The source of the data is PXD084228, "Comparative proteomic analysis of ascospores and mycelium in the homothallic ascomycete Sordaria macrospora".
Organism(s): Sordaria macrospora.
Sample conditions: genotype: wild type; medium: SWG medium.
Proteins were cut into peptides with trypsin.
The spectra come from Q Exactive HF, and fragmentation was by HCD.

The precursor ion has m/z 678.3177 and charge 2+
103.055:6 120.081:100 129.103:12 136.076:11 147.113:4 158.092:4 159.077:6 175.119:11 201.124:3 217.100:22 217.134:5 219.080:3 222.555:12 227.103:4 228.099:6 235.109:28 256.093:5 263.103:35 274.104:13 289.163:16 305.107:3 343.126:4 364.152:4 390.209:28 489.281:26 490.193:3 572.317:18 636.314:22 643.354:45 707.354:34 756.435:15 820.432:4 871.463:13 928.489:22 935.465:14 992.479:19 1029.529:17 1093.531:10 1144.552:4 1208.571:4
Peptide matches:
#1 FDTGS(+27.99)IAM(+15.99)VTGGR (0.90)
Precursor mass error: +1.6 ppm; Intensity explained: 84%; Protein: 40S ribosomal protein S4 (SMACR_05267, A0A8S9A292); Residues: 175-187; Precursor neutral mass: 1354.621 Da; Stretches of unproven order: none
Matched peaks:
immonium F 120.081
y1-NH3 158.092
internal-TG 159.077
y1 175.119
internal-VT 201.124
internal-AM(+15.99) 219.080
a2 235.109
internal-DTG-H2O 256.093
b2 263.103
internal-DTG 274.104
y3 289.163
b3 364.152
y4 390.209
y5 489.281
y6-CH4SO 572.317
y6 636.314
y7-CH4SO 643.354
y7 707.354
y8-CH4SO 756.435
y8 820.432
y9-CH4SO 871.463
y10-CH4SO 928.489
y9 935.465
y10 992.479
y11-CH4SO 1029.529
y11 1093.531
y12 1208.571